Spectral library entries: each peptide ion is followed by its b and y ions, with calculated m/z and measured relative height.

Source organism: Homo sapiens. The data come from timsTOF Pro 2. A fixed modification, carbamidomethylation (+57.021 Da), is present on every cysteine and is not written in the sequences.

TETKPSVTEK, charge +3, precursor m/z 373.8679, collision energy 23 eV
* 231.098 <0.036> = b2
* 276.155 <0.040> = y2
* 330.682 <0.108> = y6++
* 332.145 <0.040> = b3
* 377.203 <0.199> = y3
* 394.729 <0.058> = y7++
* 445.253 <0.073> = y8++
* 476.271 <0.090> = y4
* 487.245 <0.044> = b9++
* 509.774 <0.051> = y9++
* 563.304 <0.100> = y5
* 644.325 <0.046> = b6
* 660.356 <1.000> = y6
* 743.393 <0.032> = b7
* 788.451 <0.056> = y7
* 844.441 <0.007> = b8
* 889.499 <0.030> = y8

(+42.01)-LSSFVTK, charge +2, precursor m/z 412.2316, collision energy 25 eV
* 243.134 <0.199> = b2
* 248.160 <0.280> = y2
* 330.166 <0.138> = b3
* 494.297 <0.215> = y4
* 576.303 <0.105> = b5
* 581.329 <1.000> = y5

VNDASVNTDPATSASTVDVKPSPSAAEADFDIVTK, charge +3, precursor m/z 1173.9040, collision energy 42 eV
* 400.183 <0.732> = b4
* 487.215 <0.708> = b5
* 586.283 <0.732> = b6
* 700.326 <0.463> = b7
* 801.374 <0.524> = b8
* 837.435 <0.402> = y7
* 916.401 <0.317> = b9
* 1013.453 <0.293> = b10
* 1084.491 <0.451> = b11
* 1089.052 <0.122> = y21++
* 1218.611 <1.000> = y24++
* 1302.656 <0.402> = y26++
* 1467.714 <0.732> = y29++
* 1517.249 <0.792> = y30++
* 1636.776 <0.476> = b33++

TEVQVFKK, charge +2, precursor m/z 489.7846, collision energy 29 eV
* 231.098 <0.501> = b2
* 275.208 <0.207> = y2
* 330.166 <0.200> = b3
* 422.276 <0.325> = y3
* 458.225 <0.125> = b4
* 521.345 <0.417> = y4
* 557.293 <0.146> = b5
* 649.403 <0.678> = y5
* 704.361 <0.037> = b6
* 748.472 <1.000> = y6
* 832.456 <0.156> = b7
* 877.514 <0.407> = y7

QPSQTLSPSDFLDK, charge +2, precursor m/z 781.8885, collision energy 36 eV
* 522.292 <1.000> = y4
* 637.319 <0.531> = y5
* 655.341 <0.453> = b6
* 724.351 <0.625> = y6
* 742.373 <0.906> = b7
* 821.404 <0.594> = y7
* 908.436 <0.453> = y8
* 1021.520 <0.688> = y9
* 1041.485 <0.781> = b10
* 1122.568 <0.656> = y10
* 1250.626 <0.188> = y11

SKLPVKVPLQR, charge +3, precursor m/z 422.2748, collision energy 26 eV
* 257.161 <0.221> = y4++
* 303.178 <0.147> = y2
* 329.218 <0.394> = b3
* 376.755 <0.118> = b7++
* 416.262 <0.185> = y3
* 425.281 <0.026> = b8++
* 426.271 <0.188> = b4
* 468.803 <0.322> = y8++
* 513.314 <1.000> = y4
* 525.340 <0.303> = b5
* 525.345 <0.262> = y9++
* 545.853 <0.166> = b10++
* 612.383 <0.231> = y5
* 653.434 <0.123> = b6
* 740.478 <0.399> = y6
* 752.503 <0.094> = b7
* 839.546 <0.255> = y7
* 936.599 <0.089> = y8